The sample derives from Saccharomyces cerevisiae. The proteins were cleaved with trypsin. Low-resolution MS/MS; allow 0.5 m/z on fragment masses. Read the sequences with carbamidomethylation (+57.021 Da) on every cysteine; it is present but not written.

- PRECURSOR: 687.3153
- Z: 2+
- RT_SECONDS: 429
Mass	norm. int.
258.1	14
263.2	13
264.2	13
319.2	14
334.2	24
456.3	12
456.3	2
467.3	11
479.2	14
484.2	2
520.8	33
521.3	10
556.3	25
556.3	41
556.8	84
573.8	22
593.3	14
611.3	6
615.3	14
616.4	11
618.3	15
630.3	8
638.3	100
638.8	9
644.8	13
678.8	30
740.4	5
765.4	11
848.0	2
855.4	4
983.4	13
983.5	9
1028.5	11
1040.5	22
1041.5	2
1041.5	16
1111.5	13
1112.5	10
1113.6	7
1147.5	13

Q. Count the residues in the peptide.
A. Number of residues: 12.

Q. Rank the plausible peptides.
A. VYAGENFHHGDK
How sure: 99%

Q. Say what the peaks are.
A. b_2 at 263.2 | y_3 at 319.2 | b_3 at 334.2 | y_4 at 456.3 | y_9++ at 520.8 | y_10++ at 556.3 | y_5 at 593.3 | y_6 at 740.4 | y_8 at 983.4 | y_9 at 1040.5 | y_9 iso1 at 1041.5 | y_10 at 1111.5 | b_10 at 1112.5 | b_10 iso1 at 1113.6

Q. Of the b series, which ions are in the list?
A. b2, b3 and b10.

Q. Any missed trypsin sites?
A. The peptide contains none.

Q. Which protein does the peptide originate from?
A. Enolase 2 (ENO2, P00925), residues 425 to 436.

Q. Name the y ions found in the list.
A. y3, y4, y5, y6, y8, y9 and y10.